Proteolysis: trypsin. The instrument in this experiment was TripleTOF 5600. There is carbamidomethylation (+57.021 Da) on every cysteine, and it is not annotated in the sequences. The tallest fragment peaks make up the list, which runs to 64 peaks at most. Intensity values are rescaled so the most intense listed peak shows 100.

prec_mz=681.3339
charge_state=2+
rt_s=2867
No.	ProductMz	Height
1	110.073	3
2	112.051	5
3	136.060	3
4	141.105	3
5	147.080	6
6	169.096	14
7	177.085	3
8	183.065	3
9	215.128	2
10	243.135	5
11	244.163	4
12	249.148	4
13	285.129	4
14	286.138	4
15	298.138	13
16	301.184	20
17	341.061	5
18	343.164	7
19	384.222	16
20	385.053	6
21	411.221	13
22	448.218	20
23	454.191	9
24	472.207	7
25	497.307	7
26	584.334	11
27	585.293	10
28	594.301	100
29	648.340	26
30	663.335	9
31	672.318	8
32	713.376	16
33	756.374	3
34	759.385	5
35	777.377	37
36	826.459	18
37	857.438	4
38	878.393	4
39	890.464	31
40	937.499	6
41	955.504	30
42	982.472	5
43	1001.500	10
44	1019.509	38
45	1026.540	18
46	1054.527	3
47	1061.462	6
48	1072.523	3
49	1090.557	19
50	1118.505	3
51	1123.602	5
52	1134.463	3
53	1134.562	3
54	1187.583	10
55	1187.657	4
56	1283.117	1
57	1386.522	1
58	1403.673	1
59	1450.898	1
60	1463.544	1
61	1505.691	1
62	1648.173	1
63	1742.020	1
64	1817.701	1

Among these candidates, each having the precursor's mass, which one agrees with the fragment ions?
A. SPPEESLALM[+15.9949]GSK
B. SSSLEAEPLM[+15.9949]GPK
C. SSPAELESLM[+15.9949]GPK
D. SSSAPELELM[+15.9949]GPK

(C)
Matched b and y fragment ions: 0 for A, 7 for B, 15 for C and 8 for D.

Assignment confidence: 99%
Fragment assignments: int(PA) 169.096; int(EL) 243.135; y2 244.163; int(PAE) 298.138; y3 301.184; b4 343.164; y4-CH4SO 384.222; int(PAEL) 411.221; y4 448.218; b5-H2O 454.191; b5 472.207; y5-CH4SO 497.307; b6 585.293; y11++ 594.301; y6 648.340; precursor-H2O++ 672.318; y7-H2O 759.385; y7 777.377; y8 890.464; y9-CH4SO 955.504; y9-H2O 1001.500; y9 1019.509; y10-CH4SO 1026.540; b10 1061.462; y10-H2O 1072.523; y10 1090.557; b11 1118.505; y11-CH4SO 1123.602; y11 1187.583